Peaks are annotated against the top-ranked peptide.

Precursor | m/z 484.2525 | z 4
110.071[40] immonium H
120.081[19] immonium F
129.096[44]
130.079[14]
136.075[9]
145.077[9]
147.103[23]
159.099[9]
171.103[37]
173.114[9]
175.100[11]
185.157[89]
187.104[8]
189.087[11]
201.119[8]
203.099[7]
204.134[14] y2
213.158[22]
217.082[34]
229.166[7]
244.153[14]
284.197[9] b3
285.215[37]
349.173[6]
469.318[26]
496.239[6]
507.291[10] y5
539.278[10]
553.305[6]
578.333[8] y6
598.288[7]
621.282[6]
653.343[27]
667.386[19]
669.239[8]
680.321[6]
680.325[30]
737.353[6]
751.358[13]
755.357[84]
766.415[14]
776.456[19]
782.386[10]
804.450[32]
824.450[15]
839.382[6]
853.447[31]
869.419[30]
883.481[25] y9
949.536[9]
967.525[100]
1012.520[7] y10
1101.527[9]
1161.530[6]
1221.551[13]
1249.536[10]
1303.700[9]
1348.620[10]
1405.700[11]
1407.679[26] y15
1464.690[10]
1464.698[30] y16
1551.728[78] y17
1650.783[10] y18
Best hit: VALVSGGGSGHEPAHAGFVGK 0.90
Modified residues: none; Matched intensity: 21%; Measured neutral mass: 1932.981 Da; Order taken from the database: V1-L3, G7-H11, P13-H15, G17-V19, G20-K21

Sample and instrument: Proteins were digested with trypsin.